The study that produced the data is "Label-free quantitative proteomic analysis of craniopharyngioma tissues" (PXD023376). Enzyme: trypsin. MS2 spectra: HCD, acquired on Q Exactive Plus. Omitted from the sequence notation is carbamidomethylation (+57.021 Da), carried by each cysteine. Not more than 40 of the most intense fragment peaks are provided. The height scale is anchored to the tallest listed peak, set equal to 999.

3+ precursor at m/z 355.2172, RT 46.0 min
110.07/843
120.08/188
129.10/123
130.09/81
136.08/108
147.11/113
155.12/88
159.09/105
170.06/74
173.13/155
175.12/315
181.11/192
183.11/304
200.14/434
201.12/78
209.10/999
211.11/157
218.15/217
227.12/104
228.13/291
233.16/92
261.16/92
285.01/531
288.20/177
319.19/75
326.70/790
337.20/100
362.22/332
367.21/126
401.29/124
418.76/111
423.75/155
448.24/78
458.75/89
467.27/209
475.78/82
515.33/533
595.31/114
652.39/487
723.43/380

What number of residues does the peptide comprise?
Number of residues: 9.

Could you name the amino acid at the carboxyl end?
It is arginine (R).

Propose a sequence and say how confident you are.
LNLAHNILR
Confidence in the match: almost certain

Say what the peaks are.
175.12: y1 | 288.20: y2 | 401.29: y3 | 515.33: y4 | 652.39: y5 | 326.70: y5++ | 723.43: y6 | 362.22: y6++ | 418.76: y7++ | 475.78: y8++ | 228.13: b2 | 467.27: y8-NH3++ | 211.11: b2-NH3 | 200.14: a2 | 181.11: internal-AH-CO | 209.10: internal-AH | 110.07: imm. H

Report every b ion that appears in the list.
b2.

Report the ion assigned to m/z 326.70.
The peak at m/z 326.70 is assigned to y5++, which represents the last 5 residues (HNILR), charge 2+.

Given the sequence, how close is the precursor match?
The calculated m/z is 355.2172, so the error is 0.0 ppm.